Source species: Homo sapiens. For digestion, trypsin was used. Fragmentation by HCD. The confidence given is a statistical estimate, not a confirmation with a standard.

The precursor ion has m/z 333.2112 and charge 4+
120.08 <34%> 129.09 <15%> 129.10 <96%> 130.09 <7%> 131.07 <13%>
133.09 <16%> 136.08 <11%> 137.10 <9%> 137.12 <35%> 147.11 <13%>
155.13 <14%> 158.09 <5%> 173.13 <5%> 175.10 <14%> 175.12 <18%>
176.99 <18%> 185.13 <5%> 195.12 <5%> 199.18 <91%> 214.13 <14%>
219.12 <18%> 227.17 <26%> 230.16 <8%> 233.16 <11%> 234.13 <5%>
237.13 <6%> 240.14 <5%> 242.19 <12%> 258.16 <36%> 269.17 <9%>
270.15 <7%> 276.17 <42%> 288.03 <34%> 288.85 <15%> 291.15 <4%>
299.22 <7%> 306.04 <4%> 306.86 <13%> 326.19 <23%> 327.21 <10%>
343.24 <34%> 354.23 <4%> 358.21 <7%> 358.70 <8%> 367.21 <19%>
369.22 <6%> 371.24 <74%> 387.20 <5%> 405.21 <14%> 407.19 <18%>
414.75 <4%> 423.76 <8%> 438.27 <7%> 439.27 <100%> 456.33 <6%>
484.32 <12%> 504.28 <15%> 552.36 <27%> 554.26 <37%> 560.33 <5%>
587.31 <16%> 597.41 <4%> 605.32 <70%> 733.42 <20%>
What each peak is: 175.12 = y1, 276.17 = y2, 405.21 = y3, 504.28 = y4, 605.32 = y5, 733.42 = y6, 367.21 = y6^2+, 423.76 = y7^2+, 258.16 = b2, 371.24 = b3, 484.32 = b4, 597.41 = b5, 158.09 = y1-NH3, 387.20 = y3-H2O, 587.31 = y5-H2O, 358.21 = y6-H2O^2+, 358.70 = y6-NH3^2+, 414.75 = y7-H2O^2+, 240.14 = b2-H2O, 230.16 = a2, 343.24 = a3, 456.33 = a4
Candidate peptides:
1) RTLLIKTVETR [near certain]
Molecular formula: C58H108N18O17 | Precursor error: +1.3 ppm | Protein match: Vimentin (VIM, P08670) | Organism: Homo sapiens | Measured neutral mass: 1328.816 Da